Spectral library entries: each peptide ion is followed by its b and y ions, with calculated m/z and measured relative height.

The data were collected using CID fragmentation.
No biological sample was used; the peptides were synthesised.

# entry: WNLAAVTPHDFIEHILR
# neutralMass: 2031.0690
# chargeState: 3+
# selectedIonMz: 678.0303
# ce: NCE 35
# mass/charge;height %;label
288.203;2;y2
301.130;17;b2
390.740;1;y6++
401.287;2;y3
414.214;11;b3
464.274;4;y7++
485.251;6;b4
495.761;2;b9++
521.788;4;y8++
538.346;5;y4
553.275;2;b10++
556.288;6;b5
590.317;14;y9++
626.809;3;b11++
638.844;33;y10++
655.356;11;b6
667.389;9;y5
689.367;17;y11++
738.902;21;y12++
747.872;2;b13++
756.404;2;b7
774.420;73;y13++
780.473;2;y6
809.939;100;y14++
816.402;1;b14++
853.457;6;b8
866.481;75;y15++
872.944;2;b15++
923.502;16;y16++
927.541;4;y7
929.486;4;b16++
1042.568;3;y8
1276.680;1;y10

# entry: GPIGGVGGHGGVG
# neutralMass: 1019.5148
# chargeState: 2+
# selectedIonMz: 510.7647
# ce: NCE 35
# mass/charge;height %;label
155.081;6;b2
175.108;3;y2
242.119;1;y6++
268.166;13;b3
270.630;1;y7++
289.151;3;y4
325.187;10;b4
377.186;1;y10++
382.208;6;b5
395.204;4;b10++
423.714;12;b11++
426.210;10;y5
433.728;9;y11++
473.249;81;b12++
481.277;27;b6
482.254;17;y12++
483.231;29;y6
538.298;3;b7
540.253;47;y7
595.320;2;b8
639.321;15;y8
696.342;29;y9
732.379;10;b9
753.364;100;y10
789.400;3;b10
846.422;9;b11
866.448;15;y11

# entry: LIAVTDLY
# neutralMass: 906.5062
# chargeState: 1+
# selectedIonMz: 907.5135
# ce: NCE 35
# mass/charge;height %;label
298.213;4;b3
397.281;7;b4
498.329;5;b5
511.240;6;y4
610.308;8;y5
613.356;62;b6
681.345;16;y6
726.440;100;b7
794.429;1;y7

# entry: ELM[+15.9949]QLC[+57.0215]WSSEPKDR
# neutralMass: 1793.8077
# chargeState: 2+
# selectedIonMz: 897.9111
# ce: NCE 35
# mass/charge;height %;label
290.146;4;y2
390.169;3;b3
515.294;100;y4
518.228;3;b4
631.312;8;b5
639.301;3;y10++
644.336;11;y5
703.330;7;y11++
731.368;24;y6
776.848;19;y12++
791.343;7;b6
818.400;42;y7
833.390;17;y13++
977.422;7;b7
1004.480;39;y8
1064.454;4;b8
1151.486;1;b9
1164.510;64;y9
1277.594;17;y10
1280.529;11;b10
1405.653;10;y11
1620.703;8;b13

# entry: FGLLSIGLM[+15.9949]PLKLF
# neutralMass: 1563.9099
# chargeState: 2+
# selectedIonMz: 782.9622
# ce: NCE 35
# mass/charge;height %;label
279.170;15;y2
318.181;12;b3
407.265;25;y3
431.265;12;b4
518.297;10;b5
524.317;2;y9++
567.833;3;y10++
617.402;88;y5
624.375;7;y11++
631.381;19;b6
643.881;37;b12++
680.917;4;y12++
688.403;3;b7
700.423;100;b13++
709.428;8;y13++
764.438;30;y6
801.487;11;b8
877.522;10;y7
934.543;60;y8
948.522;39;b9
1045.575;2;b10
1047.627;19;y9
1134.659;33;y10
1158.659;61;b11
1247.743;6;y11
1286.754;60;b12
1399.838;3;b13

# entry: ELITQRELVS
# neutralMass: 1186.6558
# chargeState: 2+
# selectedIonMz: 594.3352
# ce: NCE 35
# mass/charge;height %;label
205.118;5;y2
243.134;5;b2
356.218;3;b3
371.216;1;b6++
416.730;2;y7++
435.738;2;b7++
457.266;1;b4
473.272;4;y8++
492.280;23;b8++
529.814;2;y9++
541.814;100;b9++
585.324;26;b5
603.346;5;y5
731.405;3;y6
741.425;3;b6
832.452;13;y7
870.468;4;b7
945.536;5;y8
983.552;17;b8

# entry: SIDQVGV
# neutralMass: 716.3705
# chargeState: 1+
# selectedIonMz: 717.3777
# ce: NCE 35
# mass/charge;height %;label
316.150;4;b3
402.235;4;y4
444.209;16;b4
517.262;10;y5
543.277;100;b5
600.299;20;b6

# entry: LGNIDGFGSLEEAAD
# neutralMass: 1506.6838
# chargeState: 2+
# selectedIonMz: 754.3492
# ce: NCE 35
# mass/charge;height %;label
285.156;5;b3
398.240;14;b4
405.162;23;y4
513.267;23;b5
534.204;32;y5
570.288;14;b6
647.288;41;y6
717.357;100;b7
734.320;36;y7
774.378;18;b8
791.342;86;y8
861.410;27;b9
938.410;14;y9
974.494;27;b10
995.432;36;y10
1103.537;36;b11
1110.459;36;y11
1232.579;32;b12
1303.616;55;b13

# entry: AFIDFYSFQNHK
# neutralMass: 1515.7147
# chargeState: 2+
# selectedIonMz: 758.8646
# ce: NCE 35
# mass/charge;height %;label
219.113;5;b2
284.172;4;y2
332.197;4;b3
380.690;3;y6++
398.215;13;y3
447.224;15;b4
462.222;4;y7++
526.273;13;y4
535.756;21;y8++
593.270;35;y9++
594.292;15;b5
649.812;86;y10++
673.342;32;y5
685.812;2;b11++
723.346;14;y11++
844.388;6;b7
923.437;100;y7
991.456;3;b8
1070.505;55;y8
1119.515;5;b9
1185.532;60;y9
1233.557;3;b10
1298.616;14;y10
1370.616;11;b11

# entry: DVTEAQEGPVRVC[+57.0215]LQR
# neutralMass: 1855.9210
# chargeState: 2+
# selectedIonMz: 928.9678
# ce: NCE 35
# mass/charge;height %;label
416.262;2;y3
516.230;1;b5
542.806;47;y9++
576.292;4;y4
607.327;1;y10++
671.356;2;y11++
675.361;6;y5
706.875;35;y12++
771.396;3;y13++
773.331;2;b7
821.920;3;y14++
831.462;1;y6
871.454;100;y15++
1084.604;6;y9
1182.575;3;b11
1281.643;3;b12
1441.674;2;b13
1554.758;1;b14
1682.817;6;b15

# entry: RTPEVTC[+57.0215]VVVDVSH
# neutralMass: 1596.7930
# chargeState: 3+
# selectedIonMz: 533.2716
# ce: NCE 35
# mass/charge;height %;label
156.077;1;y1
171.592;1;y3++
243.109;5;y2
258.156;1;b2
278.640;4;y5++
292.164;1;b5++
328.174;20;y6++
342.177;15;y3
377.708;9;y7++
422.703;12;b7++
457.204;60;y4
457.724;30;y8++
472.237;88;b8++
484.251;7;b4
508.247;28;y9++
521.771;100;b9++
556.273;81;y5
557.782;22;y10++
571.305;38;b10++
583.320;8;b5
622.303;2;y11++
628.819;27;b11++
655.341;74;y6
670.829;2;y12++
678.353;25;b12++
684.367;20;b6
721.869;24;b13++
754.409;18;y7
844.398;10;b7
914.440;5;y8
943.467;19;b8
1042.535;3;b9